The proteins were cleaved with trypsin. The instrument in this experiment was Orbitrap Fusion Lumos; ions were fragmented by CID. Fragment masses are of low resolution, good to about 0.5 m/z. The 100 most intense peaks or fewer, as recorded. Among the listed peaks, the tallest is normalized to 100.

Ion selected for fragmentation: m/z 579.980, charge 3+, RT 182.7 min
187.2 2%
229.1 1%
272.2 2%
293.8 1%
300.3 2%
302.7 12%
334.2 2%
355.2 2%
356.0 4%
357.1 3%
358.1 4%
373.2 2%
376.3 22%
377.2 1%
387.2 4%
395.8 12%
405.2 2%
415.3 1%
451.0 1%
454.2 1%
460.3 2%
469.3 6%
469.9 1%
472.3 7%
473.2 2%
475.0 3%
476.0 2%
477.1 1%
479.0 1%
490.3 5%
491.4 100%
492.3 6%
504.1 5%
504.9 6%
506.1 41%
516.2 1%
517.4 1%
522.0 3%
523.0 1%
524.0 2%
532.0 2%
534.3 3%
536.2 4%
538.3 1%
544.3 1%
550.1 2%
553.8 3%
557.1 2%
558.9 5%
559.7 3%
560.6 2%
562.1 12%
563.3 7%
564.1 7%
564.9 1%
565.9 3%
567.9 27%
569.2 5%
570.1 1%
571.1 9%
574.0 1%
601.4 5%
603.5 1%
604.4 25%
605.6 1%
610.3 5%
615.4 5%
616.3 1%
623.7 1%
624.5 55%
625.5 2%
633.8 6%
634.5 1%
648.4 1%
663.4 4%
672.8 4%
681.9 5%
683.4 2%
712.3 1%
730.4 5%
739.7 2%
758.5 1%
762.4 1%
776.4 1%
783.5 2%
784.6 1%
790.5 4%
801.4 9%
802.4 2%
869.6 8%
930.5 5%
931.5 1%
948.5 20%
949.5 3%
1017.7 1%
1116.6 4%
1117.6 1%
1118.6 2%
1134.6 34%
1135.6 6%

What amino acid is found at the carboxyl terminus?
The residue is lysine (K).

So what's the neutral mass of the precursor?
M = (m/z − 1.00728) × 3 = 1736.918 Da.

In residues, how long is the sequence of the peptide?
Number of residues: 13.

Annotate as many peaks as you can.
376.3 y1, 491.4 y2, 604.4 y3, 302.7 y3++, 395.8 y4++, 469.3 y5++, 504.9 y6++, 633.8 y8++, 683.4 y9++, 472.3 b5, 601.4 b6, 730.4 b7, 801.4 b8, 948.5 b9, 1134.6 b10, 567.9 b10++, 624.5 b11++, 681.9 b12++, 1116.6 b10-H2O, 377.2 y1 isotope, 473.2 b5 isotope, 492.3 y2 isotope, 605.6 y3 isotope, 802.4 b8 isotope, 949.5 b9 isotope, 1117.6 b10-H2O isotope, 1135.6 b10 isotope

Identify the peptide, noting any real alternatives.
{"TGTLVEEAFWIDK[TMT6plex]": 0.99}

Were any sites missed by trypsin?
None.

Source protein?
Apoptotic chromatin condensation inducer in the nucleus (ACIN1, Q9UKV3), residues 1035 to 1047.